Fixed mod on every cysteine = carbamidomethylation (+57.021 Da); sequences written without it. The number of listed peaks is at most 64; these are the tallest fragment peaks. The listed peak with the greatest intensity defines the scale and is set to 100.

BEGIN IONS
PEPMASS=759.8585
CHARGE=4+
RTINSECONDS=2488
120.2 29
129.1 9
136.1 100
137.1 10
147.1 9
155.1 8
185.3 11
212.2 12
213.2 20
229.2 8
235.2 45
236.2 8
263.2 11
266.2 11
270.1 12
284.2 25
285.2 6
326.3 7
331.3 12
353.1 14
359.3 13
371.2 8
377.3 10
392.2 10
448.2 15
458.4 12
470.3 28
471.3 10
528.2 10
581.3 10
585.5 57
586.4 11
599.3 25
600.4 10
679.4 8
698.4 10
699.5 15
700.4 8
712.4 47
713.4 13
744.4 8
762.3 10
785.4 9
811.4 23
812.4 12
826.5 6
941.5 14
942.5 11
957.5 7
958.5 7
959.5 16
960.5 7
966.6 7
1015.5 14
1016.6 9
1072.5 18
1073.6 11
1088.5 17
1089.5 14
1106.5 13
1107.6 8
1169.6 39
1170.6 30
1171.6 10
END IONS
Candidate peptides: not identified
Neutral mass: 3035.405 Da

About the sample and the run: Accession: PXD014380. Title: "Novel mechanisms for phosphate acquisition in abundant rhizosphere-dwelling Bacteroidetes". The analysed material came from Flavobacterium sp. 316. Cultures in Minimal A medium (glucose) with 1.4 mM or 50 µM KH2PO4, harvested mid-exponential (~18 h); tryptic peptides, nanoLC reversed phase C18 (PepMap), Orbitrap Fusion, HCD with ion trap MS2, label-free quantification (MaxQuant). Proteolytic enzyme: trypsin. Data acquired on Orbitrap Fusion ETD. Fragments were measured at unit resolution, so match them within 0.5 m/z.